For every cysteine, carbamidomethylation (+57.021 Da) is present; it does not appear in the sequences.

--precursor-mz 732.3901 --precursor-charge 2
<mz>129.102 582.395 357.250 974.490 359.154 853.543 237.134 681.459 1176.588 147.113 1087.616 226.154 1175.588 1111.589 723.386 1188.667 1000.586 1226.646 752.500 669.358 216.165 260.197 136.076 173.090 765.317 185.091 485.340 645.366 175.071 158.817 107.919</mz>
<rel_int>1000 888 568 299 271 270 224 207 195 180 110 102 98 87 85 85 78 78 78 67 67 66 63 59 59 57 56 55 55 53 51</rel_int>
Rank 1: SSTTSM(+15.99)TAVPKPLK
Match probability: 99%
Modifications: oxidation on M6 | Molecular formula: C62H110N16O22S | Monoisotopic mass: 1462.7701 Da | Mass error: -3.1 ppm | Matched intensity: 76%
Marked peaks: 147.113 is y1; 260.197 is y2; 357.250 is y3; 485.340 is y4; 582.395 is y5; 681.459 is y6; 752.500 is y7; 853.543 is y8; 1000.586 is y9; 1087.616 is y10; 1188.667 is y11; 645.366 is y12(2+); 175.071 is b2; 129.102 is y1-H2O; 359.154 is b4-H2O; 765.317 is b8-H2O; 723.386 is precursor-H2O(2+); 173.090 is int. TA; 226.154 is int. PK

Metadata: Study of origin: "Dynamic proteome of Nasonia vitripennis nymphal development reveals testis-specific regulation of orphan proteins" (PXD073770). The sample was taken from Nasonia vitripennis. The protein sample was treated with trypsin for digestion. MS/MS acquired on Q Exactive HF.